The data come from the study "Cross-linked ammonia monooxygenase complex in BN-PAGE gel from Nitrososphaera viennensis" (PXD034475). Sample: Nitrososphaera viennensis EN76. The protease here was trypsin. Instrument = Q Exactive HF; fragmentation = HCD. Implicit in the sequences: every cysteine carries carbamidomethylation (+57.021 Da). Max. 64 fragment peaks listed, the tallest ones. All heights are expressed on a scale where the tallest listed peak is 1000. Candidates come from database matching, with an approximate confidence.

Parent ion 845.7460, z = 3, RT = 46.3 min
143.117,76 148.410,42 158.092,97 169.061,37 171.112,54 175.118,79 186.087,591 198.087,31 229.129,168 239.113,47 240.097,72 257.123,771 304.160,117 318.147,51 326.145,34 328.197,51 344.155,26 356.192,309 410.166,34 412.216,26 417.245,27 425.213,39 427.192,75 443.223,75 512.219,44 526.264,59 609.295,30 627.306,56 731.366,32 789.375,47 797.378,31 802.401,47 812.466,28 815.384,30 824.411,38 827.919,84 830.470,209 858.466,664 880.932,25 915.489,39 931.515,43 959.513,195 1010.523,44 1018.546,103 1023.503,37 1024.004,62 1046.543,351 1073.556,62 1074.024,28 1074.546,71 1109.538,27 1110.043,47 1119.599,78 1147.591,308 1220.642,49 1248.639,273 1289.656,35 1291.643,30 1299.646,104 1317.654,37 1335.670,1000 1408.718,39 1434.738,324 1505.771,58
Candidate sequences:
1. GIM(+15.99)ATGVEHTNPTHGTLAGAIADER 0.90
Formula: C105H171N33O38S | Calculated mass: 2534.2183 Da | From protein: Radical SAM domain protein (NVIE_028400, A0A060HKS1) | Protein's organism: Nitrososphaera viennensis | Observed mass: 2534.216 Da | Stretches of unproven order: G1-I2, T5-E8, H9-N11, P12-H14, G15-T16, G19-I21, A22-D23
Peak annotations:
143.117,76(a2) 148.410,42(?) 158.092,97(y1-NH3) 169.061,37(?) 171.112,54(b2) 175.118,79(y1) 186.087,591(?) 198.087,31(?) 229.129,168(?) 239.113,47(?) 240.097,72(?) 257.123,771(?) 304.160,117(y2) 318.147,51(b3) 326.145,34(?) 328.197,51(?) 344.155,26(?) 356.192,309(?) 410.166,34(?) 412.216,26(?) 417.245,27(?) 425.213,39(?) 427.192,75(?) 443.223,75(?) 512.219,44(?) 526.264,59(?) 609.295,30(?) 627.306,56(?) 731.366,32(y7) 789.375,47(?) 797.378,31(?) 802.401,47(y8) 812.466,28(?) 815.384,30(?) 824.411,38(p-CH4SO+++) 827.919,84(?) 830.470,209(?) 858.466,664(?) 880.932,25(y17++) 915.489,39(y9) 931.515,43(?) 959.513,195(?) 1010.523,44(?) 1018.546,103(?) 1023.503,37(b21++) 1024.004,62(b21++ isotope) 1046.543,351(?) 1073.556,62(y11) 1074.024,28(y21++) 1074.546,71(?) 1109.538,27(y22++) 1110.043,47(y22++ isotope) 1119.599,78(?) 1147.591,308(?) 1220.642,49(?) 1248.639,273(?) 1289.656,35(?) 1291.643,30(?) 1299.646,104(?) 1317.654,37(?) 1335.670,1000(?) 1408.718,39(y14) 1434.738,324(?) 1505.771,58(?)